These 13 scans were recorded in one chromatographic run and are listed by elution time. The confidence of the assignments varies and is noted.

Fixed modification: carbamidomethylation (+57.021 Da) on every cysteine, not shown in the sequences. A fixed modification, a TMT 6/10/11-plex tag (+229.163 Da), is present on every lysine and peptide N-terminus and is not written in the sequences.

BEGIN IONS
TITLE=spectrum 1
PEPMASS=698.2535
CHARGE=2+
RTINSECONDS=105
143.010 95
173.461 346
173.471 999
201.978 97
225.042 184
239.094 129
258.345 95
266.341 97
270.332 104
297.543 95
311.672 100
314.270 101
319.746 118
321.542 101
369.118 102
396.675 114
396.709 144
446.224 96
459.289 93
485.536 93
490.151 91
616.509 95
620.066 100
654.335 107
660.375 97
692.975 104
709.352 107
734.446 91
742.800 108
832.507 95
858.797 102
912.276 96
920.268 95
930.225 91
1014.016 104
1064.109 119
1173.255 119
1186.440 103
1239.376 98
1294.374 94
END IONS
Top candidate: unknown

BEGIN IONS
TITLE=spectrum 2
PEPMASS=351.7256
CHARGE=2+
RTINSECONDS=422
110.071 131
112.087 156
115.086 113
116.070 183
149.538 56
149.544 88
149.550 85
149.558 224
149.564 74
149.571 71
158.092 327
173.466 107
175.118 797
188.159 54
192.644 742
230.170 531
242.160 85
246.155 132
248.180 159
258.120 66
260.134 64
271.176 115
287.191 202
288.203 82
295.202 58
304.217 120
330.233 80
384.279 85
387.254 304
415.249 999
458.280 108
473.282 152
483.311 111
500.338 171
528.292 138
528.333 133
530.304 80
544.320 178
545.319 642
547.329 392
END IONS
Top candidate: unidentified

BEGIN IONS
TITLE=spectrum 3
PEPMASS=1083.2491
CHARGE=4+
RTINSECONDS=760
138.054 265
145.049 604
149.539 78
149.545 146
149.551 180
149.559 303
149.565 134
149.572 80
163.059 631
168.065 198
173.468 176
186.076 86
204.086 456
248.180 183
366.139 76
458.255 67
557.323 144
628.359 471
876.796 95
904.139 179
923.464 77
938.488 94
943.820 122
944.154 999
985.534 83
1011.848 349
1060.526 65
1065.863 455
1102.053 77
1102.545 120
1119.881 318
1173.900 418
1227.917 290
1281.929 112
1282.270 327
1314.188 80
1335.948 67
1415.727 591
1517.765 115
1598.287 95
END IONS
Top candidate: none found

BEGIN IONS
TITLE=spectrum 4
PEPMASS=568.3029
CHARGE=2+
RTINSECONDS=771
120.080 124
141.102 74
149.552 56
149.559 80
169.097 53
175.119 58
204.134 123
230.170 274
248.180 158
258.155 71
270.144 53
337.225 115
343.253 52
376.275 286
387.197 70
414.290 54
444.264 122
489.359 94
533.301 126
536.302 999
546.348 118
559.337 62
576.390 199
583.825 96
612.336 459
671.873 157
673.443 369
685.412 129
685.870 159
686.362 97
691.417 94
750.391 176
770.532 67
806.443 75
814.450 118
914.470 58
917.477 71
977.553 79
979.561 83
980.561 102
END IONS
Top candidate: LAVGDEM(ox)R
Posterior probability: 80%
Lower-ranked matches: something unlisted, probability 20%
Ion assignments:
y1: 175.12
cleaved tag: 230.17
y2-64: 258.16
b1: 343.25
y3-64: 387.20
b2: 414.29
parent-64^2+: 536.30
b5: 685.41
b6: 814.45

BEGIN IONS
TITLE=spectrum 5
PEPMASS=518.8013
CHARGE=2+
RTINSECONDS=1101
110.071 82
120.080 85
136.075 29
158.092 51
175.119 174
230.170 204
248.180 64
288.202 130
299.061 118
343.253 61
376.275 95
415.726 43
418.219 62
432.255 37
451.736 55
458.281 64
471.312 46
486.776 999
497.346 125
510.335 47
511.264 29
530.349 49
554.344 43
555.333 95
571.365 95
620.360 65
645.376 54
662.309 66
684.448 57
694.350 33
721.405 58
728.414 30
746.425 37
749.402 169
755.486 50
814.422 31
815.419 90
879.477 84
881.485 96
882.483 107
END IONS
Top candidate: FIDSGLR
Posterior probability: 50%
Lower-ranked matches: something unlisted, probability 50%
Ion assignments:
imm(F): 120.08
y1-17: 158.09
y1: 175.12
cleaved tag: 230.17
y2: 288.20
y4: 432.26
a5: 721.41
b5: 749.40

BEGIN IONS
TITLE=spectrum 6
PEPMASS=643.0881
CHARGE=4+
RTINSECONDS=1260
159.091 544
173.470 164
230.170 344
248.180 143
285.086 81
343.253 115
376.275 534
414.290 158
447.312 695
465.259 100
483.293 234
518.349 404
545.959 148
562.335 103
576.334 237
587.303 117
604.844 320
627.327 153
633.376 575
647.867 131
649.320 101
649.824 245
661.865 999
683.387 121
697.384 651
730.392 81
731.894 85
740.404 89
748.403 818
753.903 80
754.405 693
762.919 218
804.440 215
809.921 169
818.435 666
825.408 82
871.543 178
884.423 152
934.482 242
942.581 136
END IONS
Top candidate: YKGGTWGNANQWDDAAK
Posterior probability: 99%
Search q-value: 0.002
Order not shown by the fragments: Y1-T5
Ion assignments:
imm(W): 159.09
cleaved tag: 230.17
y1: 376.28
y2: 447.31
b5^2+: 483.29
y3: 518.35
b6^2+: 576.33
b7^2+: 604.84
y4: 633.38
b8^2+: 661.87
b9^2+: 697.38
y5-18: 730.39
y5: 748.40
b10^2+: 754.41
b11-17^2+: 809.92
b11^2+: 818.44
y6: 934.48

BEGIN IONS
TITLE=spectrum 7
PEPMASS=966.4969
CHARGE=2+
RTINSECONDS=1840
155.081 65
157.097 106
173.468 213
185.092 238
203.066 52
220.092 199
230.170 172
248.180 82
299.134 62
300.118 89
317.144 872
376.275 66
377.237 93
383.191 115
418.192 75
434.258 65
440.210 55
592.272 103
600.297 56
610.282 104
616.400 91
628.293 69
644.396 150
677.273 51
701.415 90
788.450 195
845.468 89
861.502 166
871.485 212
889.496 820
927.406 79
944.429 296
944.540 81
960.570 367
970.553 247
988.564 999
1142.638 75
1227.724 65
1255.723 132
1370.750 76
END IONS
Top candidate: no peptide assigned

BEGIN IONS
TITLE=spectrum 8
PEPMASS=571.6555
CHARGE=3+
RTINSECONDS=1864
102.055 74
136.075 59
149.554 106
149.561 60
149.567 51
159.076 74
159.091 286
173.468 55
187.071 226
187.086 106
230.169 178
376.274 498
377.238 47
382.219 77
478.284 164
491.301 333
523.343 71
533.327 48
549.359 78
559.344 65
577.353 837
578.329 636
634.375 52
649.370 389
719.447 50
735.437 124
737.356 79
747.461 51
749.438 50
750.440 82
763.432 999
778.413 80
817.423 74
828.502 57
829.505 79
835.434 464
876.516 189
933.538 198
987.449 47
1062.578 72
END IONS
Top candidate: unknown

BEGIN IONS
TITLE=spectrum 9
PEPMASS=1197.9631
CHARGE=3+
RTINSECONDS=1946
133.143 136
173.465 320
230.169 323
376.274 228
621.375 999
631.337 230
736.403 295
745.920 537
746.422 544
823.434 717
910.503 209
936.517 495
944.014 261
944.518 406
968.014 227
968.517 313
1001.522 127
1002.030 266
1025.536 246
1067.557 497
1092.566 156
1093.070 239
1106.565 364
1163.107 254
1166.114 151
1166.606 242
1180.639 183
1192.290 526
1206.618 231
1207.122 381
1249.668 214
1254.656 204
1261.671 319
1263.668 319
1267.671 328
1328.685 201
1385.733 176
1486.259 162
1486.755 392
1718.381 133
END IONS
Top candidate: not identified

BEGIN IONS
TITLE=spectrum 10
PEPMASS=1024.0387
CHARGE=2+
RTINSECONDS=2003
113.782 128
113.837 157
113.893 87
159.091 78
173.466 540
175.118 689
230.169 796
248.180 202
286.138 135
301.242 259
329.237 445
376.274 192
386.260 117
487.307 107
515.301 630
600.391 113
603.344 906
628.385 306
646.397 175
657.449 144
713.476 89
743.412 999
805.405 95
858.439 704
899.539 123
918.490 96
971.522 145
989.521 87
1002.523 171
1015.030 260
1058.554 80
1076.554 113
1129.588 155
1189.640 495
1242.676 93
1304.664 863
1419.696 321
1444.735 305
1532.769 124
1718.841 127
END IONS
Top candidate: unassigned

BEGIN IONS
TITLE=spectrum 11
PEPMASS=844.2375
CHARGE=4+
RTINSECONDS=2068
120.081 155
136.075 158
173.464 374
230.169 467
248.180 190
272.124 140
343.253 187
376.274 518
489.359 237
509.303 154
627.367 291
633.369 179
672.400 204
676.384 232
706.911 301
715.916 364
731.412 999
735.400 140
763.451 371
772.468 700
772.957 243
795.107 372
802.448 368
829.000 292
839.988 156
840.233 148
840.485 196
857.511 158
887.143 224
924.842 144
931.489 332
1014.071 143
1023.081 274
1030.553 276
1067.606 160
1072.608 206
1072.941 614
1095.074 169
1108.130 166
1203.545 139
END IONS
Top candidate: LAAGEYSNIKEFEKDFELIIK
Posterior probability: 45%
Lower-ranked matches: something unlisted, probability 55%
Ion assignments:
imm(F): 120.08
imm(Y): 136.08
cleaved tag: 230.17
b1: 343.25
y1: 376.27
y2: 489.36
b15^3+: 795.11
parent-17^4+: 839.99
parent-17^4+ M+1: 840.23
parent-17^4+ M+2: 840.49
b17^3+: 887.14
b18^3+: 924.84

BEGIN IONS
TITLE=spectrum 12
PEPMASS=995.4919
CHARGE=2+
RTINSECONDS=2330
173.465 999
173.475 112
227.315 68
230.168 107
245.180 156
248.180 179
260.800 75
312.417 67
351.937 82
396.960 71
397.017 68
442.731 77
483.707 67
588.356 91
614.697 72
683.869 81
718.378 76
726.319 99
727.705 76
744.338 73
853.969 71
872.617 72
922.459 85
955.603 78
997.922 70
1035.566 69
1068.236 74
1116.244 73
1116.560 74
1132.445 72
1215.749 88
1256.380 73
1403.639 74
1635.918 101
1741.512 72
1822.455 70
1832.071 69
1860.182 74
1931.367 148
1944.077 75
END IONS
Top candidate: none found

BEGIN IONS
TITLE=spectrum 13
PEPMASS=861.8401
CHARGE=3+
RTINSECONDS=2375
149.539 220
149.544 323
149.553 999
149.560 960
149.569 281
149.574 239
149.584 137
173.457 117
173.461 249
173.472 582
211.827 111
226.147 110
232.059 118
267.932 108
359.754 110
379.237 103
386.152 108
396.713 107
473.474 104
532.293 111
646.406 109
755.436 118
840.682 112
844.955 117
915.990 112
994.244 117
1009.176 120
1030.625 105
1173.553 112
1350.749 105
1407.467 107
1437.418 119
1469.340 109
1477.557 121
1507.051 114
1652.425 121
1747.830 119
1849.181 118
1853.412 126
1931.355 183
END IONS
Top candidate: unidentified

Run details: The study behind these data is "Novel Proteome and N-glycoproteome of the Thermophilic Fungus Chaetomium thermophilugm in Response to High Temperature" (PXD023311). The sample was taken from Thermochaetoides thermophila. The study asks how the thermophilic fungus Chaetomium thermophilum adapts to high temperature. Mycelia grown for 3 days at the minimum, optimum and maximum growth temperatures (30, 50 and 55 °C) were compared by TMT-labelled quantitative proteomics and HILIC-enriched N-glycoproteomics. Sample details: strain: CGMCC 3.17990; material: mycelium; medium: CCM medium; time: 3 days growth; temperature: 30, 50 and 55 °C mixed in one TMT set; fraction: 8. Proteolysis: trypsin. Peptides were fragmented with HCD and the spectra were recorded on Q Exactive Plus.